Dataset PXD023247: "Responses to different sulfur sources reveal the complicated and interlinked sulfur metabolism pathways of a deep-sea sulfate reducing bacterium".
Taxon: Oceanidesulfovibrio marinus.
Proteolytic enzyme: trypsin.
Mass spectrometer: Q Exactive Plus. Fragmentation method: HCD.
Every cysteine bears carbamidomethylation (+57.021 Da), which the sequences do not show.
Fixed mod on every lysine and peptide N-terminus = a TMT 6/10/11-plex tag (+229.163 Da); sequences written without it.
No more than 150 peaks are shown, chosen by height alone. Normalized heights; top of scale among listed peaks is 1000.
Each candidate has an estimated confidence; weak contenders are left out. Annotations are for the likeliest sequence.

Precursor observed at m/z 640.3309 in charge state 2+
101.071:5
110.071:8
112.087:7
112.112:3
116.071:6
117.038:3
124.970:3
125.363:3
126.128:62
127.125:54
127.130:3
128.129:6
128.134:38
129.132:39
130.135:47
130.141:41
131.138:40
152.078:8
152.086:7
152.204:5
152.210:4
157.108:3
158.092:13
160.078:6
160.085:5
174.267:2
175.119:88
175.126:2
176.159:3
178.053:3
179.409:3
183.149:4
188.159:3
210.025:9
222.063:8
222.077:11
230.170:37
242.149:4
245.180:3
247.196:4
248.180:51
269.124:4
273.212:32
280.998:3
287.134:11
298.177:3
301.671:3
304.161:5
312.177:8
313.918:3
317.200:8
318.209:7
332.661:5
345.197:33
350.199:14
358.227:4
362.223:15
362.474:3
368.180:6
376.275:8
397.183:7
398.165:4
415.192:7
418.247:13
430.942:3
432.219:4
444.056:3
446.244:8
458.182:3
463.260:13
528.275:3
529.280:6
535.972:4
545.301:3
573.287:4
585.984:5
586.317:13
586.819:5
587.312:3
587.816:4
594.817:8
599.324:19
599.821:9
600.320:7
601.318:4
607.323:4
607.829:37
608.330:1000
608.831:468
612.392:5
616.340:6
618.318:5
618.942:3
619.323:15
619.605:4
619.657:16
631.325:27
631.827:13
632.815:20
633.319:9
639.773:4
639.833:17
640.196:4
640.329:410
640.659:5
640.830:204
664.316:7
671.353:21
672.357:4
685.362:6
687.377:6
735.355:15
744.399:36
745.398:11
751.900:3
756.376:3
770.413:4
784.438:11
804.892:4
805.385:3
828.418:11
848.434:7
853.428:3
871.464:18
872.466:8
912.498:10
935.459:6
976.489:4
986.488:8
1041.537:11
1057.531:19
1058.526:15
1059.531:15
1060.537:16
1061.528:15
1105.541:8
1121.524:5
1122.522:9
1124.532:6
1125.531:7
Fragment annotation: 175.119 -> y1 +R, 304.161 -> y2 +E, 432.219 -> y3 +Q, 545.301 -> y4 +L, 616.340 -> y5 +A, 687.377 -> y6 +A, 935.459 -> y8 +TM[Oxidation], 345.197 -> b1 +D, 446.244 -> b2 +T, 664.316 -> b4 +M[Oxidation]A, 735.355 -> b5 +A, 848.434 -> b6 +L, 976.489 -> b7 +Q, 1105.541 -> b8 +E, 157.108 -> y1-H2O, 158.092 -> y1-NH3, 287.134 -> y2-NH3, 415.192 -> y3-NH3, 528.275 -> y4-NH3, 599.324 -> y5-NH3, 770.413 -> y7-CH4SO, 871.464 -> y8-CH4SO, 529.280 -> b3-CH4SO, 600.320 -> b4-CH4SO, 671.353 -> b5-CH4SO, 784.438 -> b6-CH4SO, 912.498 -> b7-CH4SO, 1041.537 -> b8-CH4SO, 317.200 -> a1, 418.247 -> a2, 608.330 -> p-CH4SO++, 631.325 -> p-H2O++, 640.329 -> p++, 101.071 -> Q immonium, 112.087 -> R-NH3 immonium, 230.170 -> tag ion, 126.128 -> reporter, 127.125 -> reporter, 127.130 -> reporter, 128.129 -> reporter, 128.134 -> reporter, 129.132 -> reporter, 130.135 -> reporter, 130.141 -> reporter, 131.138 -> reporter, 601.318 -> b4-CH4SO isotope, 608.831 -> p-CH4SO++ isotope, 631.827 -> p-H2O++ isotope, 640.830 -> p++ isotope, 672.357 -> b5-CH4SO isotope, 872.466 -> y8-CH4SO isotope
Ranking:
#1 DTM[Oxidation]AALQER	90%
Elemental formula: C49[13C]4H91N14[15N]O19S
Monoisotopic mass: 1278.6441 Da
Intensity explained: 80%
From protein: tRNA-specific 2-thiouridylase MnmA (mnmA, A0ABX6NMF9)
Protein positions: 215-223
Protein's organism: Oceanidesulfovibrio marinus
Observed mass: 1278.647 Da
Residues the ladder does not order: none